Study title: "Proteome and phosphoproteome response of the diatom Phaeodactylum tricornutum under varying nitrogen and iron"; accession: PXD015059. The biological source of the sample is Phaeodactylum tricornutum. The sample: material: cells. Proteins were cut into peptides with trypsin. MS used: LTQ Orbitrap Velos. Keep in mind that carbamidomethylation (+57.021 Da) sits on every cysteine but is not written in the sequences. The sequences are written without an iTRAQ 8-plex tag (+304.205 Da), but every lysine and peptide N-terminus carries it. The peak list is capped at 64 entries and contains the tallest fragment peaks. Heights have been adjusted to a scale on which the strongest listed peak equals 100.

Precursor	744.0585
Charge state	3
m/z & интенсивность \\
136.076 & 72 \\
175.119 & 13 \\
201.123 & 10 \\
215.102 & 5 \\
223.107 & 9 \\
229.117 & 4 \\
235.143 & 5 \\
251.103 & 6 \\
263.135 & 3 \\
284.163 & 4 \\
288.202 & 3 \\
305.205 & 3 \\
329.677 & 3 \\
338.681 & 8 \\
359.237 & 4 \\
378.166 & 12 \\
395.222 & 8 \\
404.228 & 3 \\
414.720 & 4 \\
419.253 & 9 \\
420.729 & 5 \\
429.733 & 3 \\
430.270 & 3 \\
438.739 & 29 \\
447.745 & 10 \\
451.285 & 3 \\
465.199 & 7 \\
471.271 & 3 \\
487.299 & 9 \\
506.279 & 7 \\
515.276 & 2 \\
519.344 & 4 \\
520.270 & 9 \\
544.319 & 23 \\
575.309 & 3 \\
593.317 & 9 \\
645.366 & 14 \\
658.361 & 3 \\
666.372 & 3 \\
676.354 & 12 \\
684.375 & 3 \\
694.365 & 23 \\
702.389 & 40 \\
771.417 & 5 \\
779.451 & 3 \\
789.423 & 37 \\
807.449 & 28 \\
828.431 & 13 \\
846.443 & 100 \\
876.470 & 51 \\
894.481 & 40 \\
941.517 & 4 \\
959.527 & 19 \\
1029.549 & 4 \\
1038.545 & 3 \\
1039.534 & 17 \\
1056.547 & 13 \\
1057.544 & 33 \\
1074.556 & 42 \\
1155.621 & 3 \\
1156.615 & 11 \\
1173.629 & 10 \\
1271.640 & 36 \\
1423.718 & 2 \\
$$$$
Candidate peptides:
1) NSSTLSYVDLGSGTGGAAIR (0.99)
PTMs: only the fixed ones; Chemical formula: C87[13C]7H156N27[15N]O34; Intensity explained: 87%; Cleavages seen: 19 of 19; Protein: Methyltransferase domain-containing protein (PTTT1_LOCUS41495, A0A8J9SFU0); Protein positions: 88-107; Protein's organism: Phaeodactylum tricornutum
Fragment annotation: 136.076 Imm-Y; 175.119 y1; 201.123 internal LS; 215.102 internal VD; 223.107 internal SY-CO; 229.117 internal DL; 251.103 internal SY; 288.202 y2; 359.237 y3; 378.166 internal YVD; 414.720 y10-H2O 2+; 419.253 b1; 430.270 y4; 465.199 internal SYVD; 487.299 y5; 506.279 b2; 544.319 y6; 575.309 b3-H2O; 593.317 b3; 645.366 y7; 666.372 a4; 676.354 b4-H2O; 684.375 y8-H2O; 694.365 b4; 702.389 y8; 771.417 y9-H2O; 779.451 a5; 789.423 y9; 807.449 b5; 828.431 y10-H2O; 846.443 y10; 876.470 b6-H2O; 894.481 b6; 941.517 y11-H2O; 959.527 y11; 1029.549 a7; 1039.534 b7-H2O; 1056.547 y12-H2O; 1057.544 b7; 1074.556 y12; 1155.621 y13-H2O; 1156.615 b8; 1173.629 y13; 1271.640 b9; 1423.718 y15